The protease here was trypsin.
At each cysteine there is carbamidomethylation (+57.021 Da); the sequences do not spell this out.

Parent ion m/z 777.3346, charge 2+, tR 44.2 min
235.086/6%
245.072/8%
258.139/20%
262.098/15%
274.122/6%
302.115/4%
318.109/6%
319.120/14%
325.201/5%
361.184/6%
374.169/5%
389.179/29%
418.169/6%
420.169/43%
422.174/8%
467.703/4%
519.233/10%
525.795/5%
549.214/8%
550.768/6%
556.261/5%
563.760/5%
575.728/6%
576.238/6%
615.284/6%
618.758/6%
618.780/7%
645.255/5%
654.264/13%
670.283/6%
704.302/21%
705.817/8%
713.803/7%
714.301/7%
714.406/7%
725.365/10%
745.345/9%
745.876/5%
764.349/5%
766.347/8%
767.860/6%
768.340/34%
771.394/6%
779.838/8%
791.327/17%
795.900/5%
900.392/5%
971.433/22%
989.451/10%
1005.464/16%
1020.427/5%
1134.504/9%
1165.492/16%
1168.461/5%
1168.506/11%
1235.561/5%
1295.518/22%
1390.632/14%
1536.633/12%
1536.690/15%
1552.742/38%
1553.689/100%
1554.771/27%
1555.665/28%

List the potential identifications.
* SGIMCTIHAYTGDQ (0.99)

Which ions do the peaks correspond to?
y4 at 420.169 | p-H2O^2 at 768.340 | b4 at 389.179 | b9 at 971.433 | b13^2 at 704.302 | b3 at 258.139 | y7 at 791.327 | y9 at 1005.464 | y10 at 1165.492 | y2 at 262.098 | y3 at 319.120 | y6 at 654.264 | b7-H2O at 745.345 | b10 at 1134.504 | y2-NH3 at 245.072 | b5 at 549.214 | b11 at 1235.561 | b8 at 900.392

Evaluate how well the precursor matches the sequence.
Expected m/z 777.3398; deviation -6.7 ppm.